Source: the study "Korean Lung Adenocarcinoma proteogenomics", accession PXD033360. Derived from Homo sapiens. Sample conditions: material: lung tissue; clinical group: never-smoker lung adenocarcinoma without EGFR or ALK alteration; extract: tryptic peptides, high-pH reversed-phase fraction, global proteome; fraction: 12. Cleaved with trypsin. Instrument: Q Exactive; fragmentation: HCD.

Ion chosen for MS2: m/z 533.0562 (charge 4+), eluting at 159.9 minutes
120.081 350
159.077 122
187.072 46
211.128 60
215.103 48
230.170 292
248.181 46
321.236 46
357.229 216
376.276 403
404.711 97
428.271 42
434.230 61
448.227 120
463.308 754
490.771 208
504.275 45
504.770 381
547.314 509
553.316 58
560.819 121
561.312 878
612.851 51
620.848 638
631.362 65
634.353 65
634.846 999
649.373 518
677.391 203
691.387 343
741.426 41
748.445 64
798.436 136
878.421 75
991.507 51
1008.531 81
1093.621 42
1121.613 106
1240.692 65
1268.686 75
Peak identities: b9++ at 634.85, b8++ at 561.31, y2+ at 463.31, y4+ at 649.37, y1+ at 376.28, b7++ at 504.77, imm. F at 120.08, b10++ at 691.39, tag ion at 230.17, b12++ at 798.44, AS internal at 159.08, b6++ at 448.23, b8+ at 1121.61, b5++ at 404.71, b7+ at 1008.53, b9+ at 1268.69, b6-NH3+ at 878.42, a9+ at 1240.69, y4-H2O+ at 631.36, y5+ at 748.45, b7-NH3+ at 991.51, VD internal at 215.10, DA internal at 187.07, a8+ at 1093.62
Match: (+229.16)-YSGRDSLIFLVDASK(+229.16) (0.99)
Theoretical neutral mass: 2128.1934 Da; Error: +1.1 ppm; Intensity explained: 72%